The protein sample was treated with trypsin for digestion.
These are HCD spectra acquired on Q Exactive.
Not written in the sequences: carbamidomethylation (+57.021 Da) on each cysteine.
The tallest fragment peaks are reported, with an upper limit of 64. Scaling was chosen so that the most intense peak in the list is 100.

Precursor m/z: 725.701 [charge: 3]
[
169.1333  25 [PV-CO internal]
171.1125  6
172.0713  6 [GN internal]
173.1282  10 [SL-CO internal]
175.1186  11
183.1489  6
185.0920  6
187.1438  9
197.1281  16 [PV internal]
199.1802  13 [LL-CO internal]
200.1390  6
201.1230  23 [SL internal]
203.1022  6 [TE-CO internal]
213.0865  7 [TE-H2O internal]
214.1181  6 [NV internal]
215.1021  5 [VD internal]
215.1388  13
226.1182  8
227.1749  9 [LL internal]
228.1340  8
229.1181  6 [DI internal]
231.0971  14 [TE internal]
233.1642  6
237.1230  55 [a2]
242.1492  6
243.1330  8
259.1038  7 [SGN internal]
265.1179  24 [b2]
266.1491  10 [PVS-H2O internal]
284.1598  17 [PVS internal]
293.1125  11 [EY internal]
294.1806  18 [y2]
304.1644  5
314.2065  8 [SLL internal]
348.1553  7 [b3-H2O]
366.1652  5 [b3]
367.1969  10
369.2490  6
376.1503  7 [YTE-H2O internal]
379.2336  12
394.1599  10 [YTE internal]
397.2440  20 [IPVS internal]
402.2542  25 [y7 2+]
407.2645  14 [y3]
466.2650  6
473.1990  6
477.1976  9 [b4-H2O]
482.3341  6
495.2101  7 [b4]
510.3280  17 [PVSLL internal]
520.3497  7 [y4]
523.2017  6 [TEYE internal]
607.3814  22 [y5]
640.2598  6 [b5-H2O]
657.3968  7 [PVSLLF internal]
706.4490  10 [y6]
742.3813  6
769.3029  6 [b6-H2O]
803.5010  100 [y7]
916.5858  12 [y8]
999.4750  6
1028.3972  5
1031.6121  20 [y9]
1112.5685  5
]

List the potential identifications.
TYTEYESGNVDIPVSLLFK
Probability correct: 99%

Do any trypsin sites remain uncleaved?
Zero.

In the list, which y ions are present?
y2, y3, y4, y5, y6, y7, y8 and y9.

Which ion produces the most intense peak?
m/z 803.5010 is identified as y7, representing the last 7 residues (PVSLLFK), charge 1+.

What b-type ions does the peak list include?
b2, b3 and b4.